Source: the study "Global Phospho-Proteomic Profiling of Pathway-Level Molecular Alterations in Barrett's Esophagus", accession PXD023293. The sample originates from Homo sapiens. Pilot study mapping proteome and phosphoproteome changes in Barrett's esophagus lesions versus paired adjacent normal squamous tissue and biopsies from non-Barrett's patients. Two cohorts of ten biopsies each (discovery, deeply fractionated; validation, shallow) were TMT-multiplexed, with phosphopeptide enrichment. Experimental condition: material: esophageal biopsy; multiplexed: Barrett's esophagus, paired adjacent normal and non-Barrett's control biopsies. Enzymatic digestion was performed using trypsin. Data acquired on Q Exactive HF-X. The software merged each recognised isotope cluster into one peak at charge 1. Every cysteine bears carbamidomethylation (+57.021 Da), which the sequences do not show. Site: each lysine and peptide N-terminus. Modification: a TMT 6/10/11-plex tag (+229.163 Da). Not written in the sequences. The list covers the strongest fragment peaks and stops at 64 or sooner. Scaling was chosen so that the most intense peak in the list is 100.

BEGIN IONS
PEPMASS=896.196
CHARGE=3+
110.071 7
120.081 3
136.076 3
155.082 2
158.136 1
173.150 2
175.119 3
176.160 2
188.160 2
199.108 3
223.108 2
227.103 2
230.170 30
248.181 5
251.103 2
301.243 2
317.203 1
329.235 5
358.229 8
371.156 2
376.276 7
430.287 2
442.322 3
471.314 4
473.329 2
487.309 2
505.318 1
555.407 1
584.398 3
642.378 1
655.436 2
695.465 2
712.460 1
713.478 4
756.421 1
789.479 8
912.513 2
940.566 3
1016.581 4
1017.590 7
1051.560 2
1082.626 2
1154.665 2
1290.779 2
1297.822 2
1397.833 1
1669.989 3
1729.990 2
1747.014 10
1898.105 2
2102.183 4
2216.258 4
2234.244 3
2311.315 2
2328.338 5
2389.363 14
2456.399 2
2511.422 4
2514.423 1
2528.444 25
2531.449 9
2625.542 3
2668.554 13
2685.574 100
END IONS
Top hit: QLLAGLDKVASDLDRQEK
Match confidence: confident
Other candidates: -
Modified residues: only the fixed ones
Calculated mass: 2685.5634 Da
Cleavages seen: 11 of 17
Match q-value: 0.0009
Species: Homo sapiens
Precursor neutral mass: 2685.566 Da
Fragment annotation:
intact tag	230.170
b1	358.229
y1	376.276
b2	471.314
y2-H2O	487.309
y2	505.318
b3	584.398
b4	655.436
b5	712.460
y4	789.479
b7	940.566
y14^2+	1016.581
y6	1017.590
b16-H2O^2+	1082.626
b8	1297.822
b12	1669.989
y11-NH3	1729.990
y11	1747.014
b14	1898.105
y16	2216.258
b17	2311.315